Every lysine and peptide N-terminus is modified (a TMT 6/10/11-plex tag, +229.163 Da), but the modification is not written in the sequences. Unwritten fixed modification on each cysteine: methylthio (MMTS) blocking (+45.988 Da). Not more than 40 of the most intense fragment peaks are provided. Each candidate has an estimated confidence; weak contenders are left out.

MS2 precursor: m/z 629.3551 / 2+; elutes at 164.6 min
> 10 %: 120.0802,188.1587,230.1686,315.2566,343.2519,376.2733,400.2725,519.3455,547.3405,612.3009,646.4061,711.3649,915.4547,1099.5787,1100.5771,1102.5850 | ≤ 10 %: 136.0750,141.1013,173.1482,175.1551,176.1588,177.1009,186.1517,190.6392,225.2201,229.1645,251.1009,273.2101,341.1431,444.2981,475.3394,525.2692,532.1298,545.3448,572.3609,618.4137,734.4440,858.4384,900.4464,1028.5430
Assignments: 230.1686 = tag ion; 343.2519 = b1; 376.2733 = y1; 400.2725 = b2; 915.4547 = y6; 315.2566 = a1; 612.3009 = y3; 547.3405 = b3; 120.0802 = imm(F); 519.3455 = a3; 646.4061 = b4; 711.3649 = y4; 525.2692 = y2; 618.4137 = a4; 858.4384 = y5
Match: LGFVSCK (very high)
Mods: only the fixed ones
Formula: C51[13C]8H98N10[15N]2O13S2
Monoisotopic mass: 1256.7027 Da
Matched intensity: 67%
Bond coverage: 6 of 6

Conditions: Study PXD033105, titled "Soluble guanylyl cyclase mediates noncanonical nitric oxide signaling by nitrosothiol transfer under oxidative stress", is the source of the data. Organisms in this study: Mus musculus and Rattus norvegicus. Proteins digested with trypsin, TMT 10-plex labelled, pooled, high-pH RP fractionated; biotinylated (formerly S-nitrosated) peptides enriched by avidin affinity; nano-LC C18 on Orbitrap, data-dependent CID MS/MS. Protease for the digest: trypsin. Spectra from Q Exactive HF.